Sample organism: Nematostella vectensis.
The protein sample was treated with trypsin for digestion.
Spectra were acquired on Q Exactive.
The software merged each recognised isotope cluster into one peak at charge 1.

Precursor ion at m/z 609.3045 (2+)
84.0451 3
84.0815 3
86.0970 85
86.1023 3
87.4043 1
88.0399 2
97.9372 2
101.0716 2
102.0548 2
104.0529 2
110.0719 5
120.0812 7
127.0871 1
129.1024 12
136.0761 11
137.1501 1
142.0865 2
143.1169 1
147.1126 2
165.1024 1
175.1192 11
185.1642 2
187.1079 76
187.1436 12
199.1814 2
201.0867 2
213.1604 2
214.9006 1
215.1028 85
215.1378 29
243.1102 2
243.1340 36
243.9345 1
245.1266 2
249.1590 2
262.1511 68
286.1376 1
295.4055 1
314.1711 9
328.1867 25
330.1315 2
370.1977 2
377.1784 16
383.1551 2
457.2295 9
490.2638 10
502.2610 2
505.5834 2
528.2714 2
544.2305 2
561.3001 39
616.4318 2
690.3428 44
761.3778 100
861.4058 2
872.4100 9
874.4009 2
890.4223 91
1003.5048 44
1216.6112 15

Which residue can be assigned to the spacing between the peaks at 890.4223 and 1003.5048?
The peaks are 113.0825 apart, matching leucine or isoleucine (L/I) with residue mass 113.0841.

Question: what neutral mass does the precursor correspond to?
M = (m/z − 1.00728) × 2 = 1216.594 Da.

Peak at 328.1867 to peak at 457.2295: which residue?
The observed gap, 129.0428, agrees with the residue mass of glutamate (E), 129.0426.

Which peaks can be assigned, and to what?
y1 +R: 175.12
y2 +S: 262.15
y3 +D: 377.18
y4 +I: 490.26
y5 +A: 561.30
y6 +E: 690.34
y7 +A: 761.38
y8 +E: 890.42
y9 +I: 1003.50
y9²⁺: 502.26
b2 +DV: 215.10
b3 +I: 328.19
b4 +E: 457.23
b5 +A: 528.27
y2-NH3: 245.13
y8-H2O: 872.41
a1: 88.04
a2: 187.11
internal-VI-CO: 185.16
internal-EA: 201.09
internal-VI: 213.16
internal-IE-CO: 215.14
internal-IE: 243.13
internal-IEA: 314.17
internal-EAE: 330.13
imm. E-H2O: 84.05
imm. L/I: 86.10
imm. E: 102.05

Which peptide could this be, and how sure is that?
  DVIEAEAIDSR: 99%